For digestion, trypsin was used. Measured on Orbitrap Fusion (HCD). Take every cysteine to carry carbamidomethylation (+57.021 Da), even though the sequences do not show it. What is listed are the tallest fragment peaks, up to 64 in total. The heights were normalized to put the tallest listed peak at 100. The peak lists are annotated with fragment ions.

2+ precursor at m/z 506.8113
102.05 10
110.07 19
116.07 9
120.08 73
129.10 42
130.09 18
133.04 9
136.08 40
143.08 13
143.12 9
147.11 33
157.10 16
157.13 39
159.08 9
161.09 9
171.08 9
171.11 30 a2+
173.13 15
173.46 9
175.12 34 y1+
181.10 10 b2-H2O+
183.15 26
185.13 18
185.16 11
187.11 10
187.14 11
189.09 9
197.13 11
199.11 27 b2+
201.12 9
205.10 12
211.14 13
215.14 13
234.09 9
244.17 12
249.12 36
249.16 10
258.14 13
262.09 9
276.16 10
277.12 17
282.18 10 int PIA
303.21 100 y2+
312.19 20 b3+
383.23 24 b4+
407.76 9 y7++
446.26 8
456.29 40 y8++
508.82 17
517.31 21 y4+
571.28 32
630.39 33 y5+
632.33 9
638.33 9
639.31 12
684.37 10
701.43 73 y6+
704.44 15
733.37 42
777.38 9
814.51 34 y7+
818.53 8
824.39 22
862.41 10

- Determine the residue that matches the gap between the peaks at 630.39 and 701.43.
  The residue mass of alanine (A) is 71.04, which matches the gap of 71.04.

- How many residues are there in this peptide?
  Residues: 9.

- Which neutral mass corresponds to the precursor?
  1011.608 Da. Working: subtract the proton mass 1.00728 from the m/z, then multiply by 2.

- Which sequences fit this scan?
  TPIAIVDKR 0.99

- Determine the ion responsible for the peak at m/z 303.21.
  What appears at m/z 303.21 is y2+, namely the last 2 residues (KR), charge 1+.

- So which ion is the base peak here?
  The ion at m/z 303.21 is y2+, corresponding to the last 2 residues (KR), charge 1+.

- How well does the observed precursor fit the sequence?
  Calc. m/z 506.8111, error +0.4 ppm.

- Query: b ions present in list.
  b2, b3 and b4.